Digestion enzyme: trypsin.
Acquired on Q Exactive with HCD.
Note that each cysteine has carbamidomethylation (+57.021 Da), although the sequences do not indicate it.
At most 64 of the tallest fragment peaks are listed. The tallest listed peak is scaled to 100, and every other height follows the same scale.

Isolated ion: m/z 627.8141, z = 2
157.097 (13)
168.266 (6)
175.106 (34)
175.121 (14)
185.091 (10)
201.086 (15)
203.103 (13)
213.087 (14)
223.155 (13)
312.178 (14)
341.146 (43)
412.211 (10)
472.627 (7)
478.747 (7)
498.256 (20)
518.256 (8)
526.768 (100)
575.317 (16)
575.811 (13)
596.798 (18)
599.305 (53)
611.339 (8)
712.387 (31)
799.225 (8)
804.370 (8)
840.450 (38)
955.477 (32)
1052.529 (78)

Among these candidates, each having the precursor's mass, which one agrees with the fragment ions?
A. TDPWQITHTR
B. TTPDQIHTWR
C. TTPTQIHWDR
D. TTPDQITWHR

D. Looking at matched b and y ions, we get 1 for A, 8 for B, 5 for C and 10 for D.

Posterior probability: 99%
Ion assignments: 175.121 -> y1+, 312.178 -> y2+, 498.256 -> y3+, 599.305 -> y4+, 712.387 -> y5+, 840.450 -> y6+, 955.477 -> y7+, 1052.529 -> y8+, 526.768 -> y8++, 203.103 -> b2+, 412.211 -> y6-NH3++, 518.256 -> y8-NH3++, 185.091 -> b2-H2O+, 175.106 -> a2+, 213.087 -> int. PD, 341.146 -> int. PDQ